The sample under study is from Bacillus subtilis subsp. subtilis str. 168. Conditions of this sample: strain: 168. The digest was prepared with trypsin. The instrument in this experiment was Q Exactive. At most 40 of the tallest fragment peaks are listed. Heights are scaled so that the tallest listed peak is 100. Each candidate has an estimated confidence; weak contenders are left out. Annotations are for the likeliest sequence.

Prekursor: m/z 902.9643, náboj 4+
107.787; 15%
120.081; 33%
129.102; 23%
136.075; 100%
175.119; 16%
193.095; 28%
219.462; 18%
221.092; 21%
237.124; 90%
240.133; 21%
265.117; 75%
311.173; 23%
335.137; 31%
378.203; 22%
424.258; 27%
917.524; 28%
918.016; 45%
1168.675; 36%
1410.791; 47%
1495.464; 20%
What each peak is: F immonium = 120.08 | Y immonium = 136.08 | y1 = 175.12 | GY-28 internal = 193.10 | GY internal = 221.09 | a2 = 237.12 | PAA internal = 240.13 | b2 = 265.12 | PAAA internal = 311.17 | GYN internal = 335.14 | b3 = 378.20 | PAAAI internal = 424.26 | y17^2 = 917.52 | y10 = 1168.68 | y12 = 1410.79
Plausible peptides:
#1 TYIVSQFEDAGVGYNMPAAAILEGPLDIQKLER [60%]
Neutral mass: 3607.828 Da